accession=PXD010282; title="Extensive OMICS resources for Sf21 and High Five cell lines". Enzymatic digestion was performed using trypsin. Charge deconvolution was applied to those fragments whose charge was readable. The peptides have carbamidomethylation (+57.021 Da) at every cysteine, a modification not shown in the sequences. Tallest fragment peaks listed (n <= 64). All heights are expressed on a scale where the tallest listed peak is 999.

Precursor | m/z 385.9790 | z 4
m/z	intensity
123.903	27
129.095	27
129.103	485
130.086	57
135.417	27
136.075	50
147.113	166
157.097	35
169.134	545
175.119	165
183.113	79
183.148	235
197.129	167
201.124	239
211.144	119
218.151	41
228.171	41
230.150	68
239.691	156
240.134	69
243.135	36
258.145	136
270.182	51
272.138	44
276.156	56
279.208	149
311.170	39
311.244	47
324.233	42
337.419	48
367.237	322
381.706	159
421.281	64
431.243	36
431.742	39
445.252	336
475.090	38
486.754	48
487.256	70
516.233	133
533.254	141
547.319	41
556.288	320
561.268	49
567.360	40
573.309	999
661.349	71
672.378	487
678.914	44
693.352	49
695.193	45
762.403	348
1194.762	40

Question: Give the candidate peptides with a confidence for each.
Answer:
- VKPLLEVTKQEEK	high, 99%

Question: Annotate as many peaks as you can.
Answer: 129.103 is y1-H2O+; 130.086 is y1-NH3+; 147.113 is y1+; 211.144 is b2-NH3+; 228.171 is b2+; 258.145 is y2-H2O+; 276.156 is y2+; 381.706 is y6++; 421.281 is b4-NH3+; 431.243 is y7++; 431.742 is y7++ 13C; 486.754 is y8-H2O++; 516.233 is y4-NH3+; 533.254 is y4+; 661.349 is y5+; 762.403 is y6+